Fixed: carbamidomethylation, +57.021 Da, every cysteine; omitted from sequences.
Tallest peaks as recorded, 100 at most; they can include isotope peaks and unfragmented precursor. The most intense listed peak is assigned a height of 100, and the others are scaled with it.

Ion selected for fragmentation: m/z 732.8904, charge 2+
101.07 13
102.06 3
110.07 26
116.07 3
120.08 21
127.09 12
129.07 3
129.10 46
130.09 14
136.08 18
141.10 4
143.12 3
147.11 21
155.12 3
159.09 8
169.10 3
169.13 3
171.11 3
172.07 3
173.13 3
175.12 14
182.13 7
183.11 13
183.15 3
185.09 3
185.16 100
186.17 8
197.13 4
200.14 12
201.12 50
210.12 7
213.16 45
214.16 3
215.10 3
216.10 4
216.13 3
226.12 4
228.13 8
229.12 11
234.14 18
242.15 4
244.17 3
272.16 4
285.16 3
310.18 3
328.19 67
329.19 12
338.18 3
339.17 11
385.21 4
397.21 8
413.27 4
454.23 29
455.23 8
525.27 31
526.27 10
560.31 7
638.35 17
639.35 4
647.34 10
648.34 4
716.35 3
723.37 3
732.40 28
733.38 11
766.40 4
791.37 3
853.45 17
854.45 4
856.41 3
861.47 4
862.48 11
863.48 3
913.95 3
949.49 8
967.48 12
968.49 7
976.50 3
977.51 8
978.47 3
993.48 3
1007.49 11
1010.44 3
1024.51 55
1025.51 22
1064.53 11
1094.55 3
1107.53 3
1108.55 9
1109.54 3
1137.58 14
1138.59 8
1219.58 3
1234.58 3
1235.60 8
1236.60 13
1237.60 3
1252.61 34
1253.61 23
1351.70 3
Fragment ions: 147.11 -> y1, 234.14 -> y2, 397.21 -> y3, 454.23 -> y4, 525.27 -> y5, 638.35 -> y6, 766.40 -> y7, 853.45 -> y8, 967.48 -> y9, 1024.51 -> y10, 1137.58 -> y11, 1252.61 -> y12, 1351.70 -> y13, 213.16 -> b2, 328.19 -> b3, 129.10 -> y1-H2O, 130.09 -> y1-NH3, 216.13 -> y2-H2O, 1007.49 -> y10-NH3, 1235.60 -> y12-NH3, 310.18 -> b3-H2O, 185.16 -> a2, 129.07 -> int AG, 143.12 -> int IG-CO, 171.11 -> int IG, 172.07 -> int GN, 201.12 -> int DI-CO, 215.10 -> int VD, 216.10 -> int SQ, 229.12 -> int DI, 242.15 -> int QL, 285.16 -> int IGN, 385.21 -> int VDIG, 101.07 -> Q immonium, 136.08 -> Y immonium, 186.17 -> a2 isotope, 214.16 -> b2 isotope, 455.23 -> y4 isotope, 526.27 -> y5 isotope, 639.35 -> y6 isotope, 854.45 -> y8 isotope, 968.49 -> y9 isotope, 1025.51 -> y10 isotope, 1138.59 -> y11 isotope, 1253.61 -> y12 isotope
Best match: IVDIGNSQLAGYSK
Confidence: almost certain
Alternatives: none found
Elemental formula: C64H105N17O22; Explained intensity: 68%

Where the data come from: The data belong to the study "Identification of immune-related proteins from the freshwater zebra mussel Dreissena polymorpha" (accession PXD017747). The sample originates from Dreissena polymorpha. The protein sample was treated with trypsin for digestion. The instrument used was Q Exactive HF.